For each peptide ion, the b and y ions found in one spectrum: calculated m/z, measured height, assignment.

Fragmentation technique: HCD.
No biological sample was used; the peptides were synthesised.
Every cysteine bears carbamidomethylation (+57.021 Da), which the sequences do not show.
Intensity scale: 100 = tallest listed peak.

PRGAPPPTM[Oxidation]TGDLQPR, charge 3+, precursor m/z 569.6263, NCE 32
'175.119','14.5' (y1)
'191.614','3.2' (b4++)
'240.140','100.0' (b5++)
'254.161','3.2' (b2)
'272.172','21.0' (y2)
'288.666','90.3' (b6++)
'337.193','17.7' (b7++)
'382.220','45.2' (b4)
'387.716','8.1' (b8++)
'400.230','9.7' (y3)
'461.234','9.7' (b9++)
'479.272','27.4' (b5)
'513.314','29.0' (y4)
'517.750','3.2' (y9++)
'566.277','3.2' (y10++)
'576.325','8.1' (b6)
'597.782','3.2' (b12++)
'614.803','3.2' (y11++)
'628.341','11.3' (y5)
'654.324','4.8' (b13++)
'663.330','4.8' (y12++)
'685.363','41.9' (y6)
'718.354','3.2' (b14++)
'774.426','8.1' (b8)
'786.410','48.4' (y7)
'933.446','12.9' (y8)
'1034.494','8.1' (y9)
'1131.546','8.1' (y10)

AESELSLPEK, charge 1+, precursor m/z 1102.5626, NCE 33
'147.113','7.0' (y1)
'201.087','6.0' (b2)
'276.155','7.0' (y2)
'288.119','6.0' (b3)
'373.208','100.0' (y3)
'417.162','11.0' (b4)
'486.292','19.0' (y4)
'530.246','7.0' (b5)
'573.324','15.0' (y5)
'617.278','12.0' (b6)
'686.408','6.0' (y6)
'730.362','4.0' (b7)
'815.451','1.0' (y7)
'902.483','4.0' (y8)

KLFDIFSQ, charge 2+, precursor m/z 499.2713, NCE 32
'147.076','100.0' (y1)
'234.108','94.0' (y2)
'242.186','6.0' (b2)
'381.177','10.0' (y3)
'389.255','13.0' (b3)
'504.282','27.0' (b4)
'617.366','47.0' (b5)
'764.434','25.0' (b6)
'851.466','8.0' (b7)

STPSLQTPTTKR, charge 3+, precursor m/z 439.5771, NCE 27
'175.119','4.0' (y1)
'189.087','20.0' (b2)
'301.685','8.0' (y5++)
'352.208','2.0' (y6++)
'404.262','3.0' (y3)
'416.238','3.0' (y7++)
'472.780','10.0' (y8++)
'505.309','4.0' (y4)
'516.296','25.0' (y9++)
'564.822','100.0' (y10++)
'602.362','28.0' (y5)
'703.410','14.0' (y6)
'831.468','9.0' (y7)
'944.552','4.0' (y8)
'1031.584','4.0' (y9)

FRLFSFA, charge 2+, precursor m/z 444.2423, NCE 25
'237.123','27.0' (y2)
'304.177','5.0' (b2)
'324.155','3.0' (y3)
'326.184','6.0' (b5++)
'417.261','3.0' (b3)
'564.329','20.0' (b4)
'651.361','100.0' (b5)
'798.430','74.0' (b6)

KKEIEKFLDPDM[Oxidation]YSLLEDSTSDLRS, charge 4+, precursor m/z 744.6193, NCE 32
'106.050','6.0' (y1)
'129.102','65.0' (b2++)
'257.197','6.0' (b2)
'262.151','12.0' (y2)
'339.674','4.0' (y6++)
'375.235','100.0' (y3)
'386.240','5.0' (b3)
'448.578','5.0' (b11+++)
'490.262','36.0' (y4)
'497.590','13.0' (b12+++)
'499.324','4.0' (b4)
'508.811','7.0' (b8++)
'566.324','25.0' (b9++)
'577.294','81.0' (y5)
'580.955','22.0' (b14+++)
'628.366','7.0' (b5)
'672.364','23.0' (b11++)
'678.342','63.0' (y6)
'745.882','61.0' (b12++)
'756.461','7.0' (b6)
'765.374','62.0' (y7)
'827.413','27.0' (b13++)
'870.929','57.0' (b14++)
'880.401','83.0' (y8)
'927.471','74.0' (b15++)
'984.013','21.0' (b16++)
'1009.443','58.0' (y9)
'1016.614','5.0' (b8)
'1048.535','7.0' (b17++)
'1122.527','16.0' (y10)
'1131.641','20.0' (b9)